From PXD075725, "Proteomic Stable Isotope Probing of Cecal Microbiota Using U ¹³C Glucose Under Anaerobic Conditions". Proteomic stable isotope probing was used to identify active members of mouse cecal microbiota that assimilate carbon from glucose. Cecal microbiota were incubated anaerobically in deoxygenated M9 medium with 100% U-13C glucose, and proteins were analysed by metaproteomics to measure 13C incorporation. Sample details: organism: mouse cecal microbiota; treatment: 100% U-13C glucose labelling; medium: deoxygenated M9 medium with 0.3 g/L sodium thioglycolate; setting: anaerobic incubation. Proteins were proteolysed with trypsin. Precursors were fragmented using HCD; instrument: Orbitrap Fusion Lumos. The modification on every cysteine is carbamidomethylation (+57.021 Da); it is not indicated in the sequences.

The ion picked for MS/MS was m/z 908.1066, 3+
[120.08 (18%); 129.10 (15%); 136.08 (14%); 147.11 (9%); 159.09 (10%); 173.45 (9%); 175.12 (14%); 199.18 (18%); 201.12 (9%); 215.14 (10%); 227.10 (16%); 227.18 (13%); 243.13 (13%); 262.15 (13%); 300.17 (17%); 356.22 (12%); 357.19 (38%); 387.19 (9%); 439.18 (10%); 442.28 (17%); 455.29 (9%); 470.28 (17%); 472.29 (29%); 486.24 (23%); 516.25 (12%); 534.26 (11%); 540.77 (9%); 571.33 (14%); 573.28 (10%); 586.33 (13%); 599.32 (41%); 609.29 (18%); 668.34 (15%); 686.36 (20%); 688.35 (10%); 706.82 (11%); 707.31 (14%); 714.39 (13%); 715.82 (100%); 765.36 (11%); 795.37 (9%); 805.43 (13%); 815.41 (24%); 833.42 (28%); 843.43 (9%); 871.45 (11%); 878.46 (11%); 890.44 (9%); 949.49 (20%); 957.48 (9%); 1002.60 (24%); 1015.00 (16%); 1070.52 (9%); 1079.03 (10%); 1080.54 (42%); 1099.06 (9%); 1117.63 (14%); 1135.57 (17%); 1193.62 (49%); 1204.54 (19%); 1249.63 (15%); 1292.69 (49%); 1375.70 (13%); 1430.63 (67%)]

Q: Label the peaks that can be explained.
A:
mz,ion
175.12,y1
262.15,y2
472.29,y4
586.33,y5
714.39,y6
843.43,y7
957.48,y8
1204.54,y10
1430.63,y12
715.82,y12++
1015.00,y18++
878.46,b9
949.49,b10
1080.54,b11
540.77,b11++
1193.62,b12
1292.69,b13
706.82,y12-H2O++
707.31,y12-NH3++
201.12,internal SL
227.10,internal PE

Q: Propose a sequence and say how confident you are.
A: AGMSLPHALAMLVPESCNEQNPLSR
Confidence: very strong, 99%

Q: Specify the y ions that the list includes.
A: y1, y2, y4, y5, y6, y7, y8, y10, y12 and y18.